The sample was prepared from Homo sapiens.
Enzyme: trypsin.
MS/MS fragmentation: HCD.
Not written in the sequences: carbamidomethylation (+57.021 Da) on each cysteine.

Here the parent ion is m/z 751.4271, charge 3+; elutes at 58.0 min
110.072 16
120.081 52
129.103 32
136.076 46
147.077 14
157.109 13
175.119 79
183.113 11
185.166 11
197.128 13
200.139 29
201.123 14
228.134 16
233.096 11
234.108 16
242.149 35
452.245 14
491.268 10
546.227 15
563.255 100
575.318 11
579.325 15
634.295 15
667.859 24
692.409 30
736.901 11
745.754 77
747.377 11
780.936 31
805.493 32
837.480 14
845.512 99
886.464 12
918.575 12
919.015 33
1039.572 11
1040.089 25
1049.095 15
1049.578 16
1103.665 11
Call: RYQDAIRVFANILLYIQR [almost certain, 99%]
Calculated monoisotopic mass: 2251.2590 Da
Error: +0.2 ppm
Matched intensity: 80%
Backbone bonds with an ion: 11 of 17
Taxon: Homo sapiens
Marked peaks: 120.081 [F immonium] | 136.076 [Y immonium] | 157.109 [y1-H2O] | 175.119 [y1] | 200.139 [internal-NI-CO] | 228.134 [internal-NI] | 242.149 [internal-IQ] | 452.245 [b7(2+)] | 546.227 [b4-NH3] | 563.255 [b4] | 575.318 [b9(2+)] | 579.325 [y4] | 634.295 [b5] | 667.859 [b11(2+)] | 692.409 [y5] | 745.754 [precursor-NH3(3+)] | 747.377 [b6] | 780.936 [b13(2+)] | 805.493 [y6] | 837.480 [b14(2+)] | 845.512 [y14(2+)] | 886.464 [b7-NH3] | 918.575 [y7] | 919.015 [b15(2+)] | 1039.572 [b17(2+)] | 1103.665 [y9]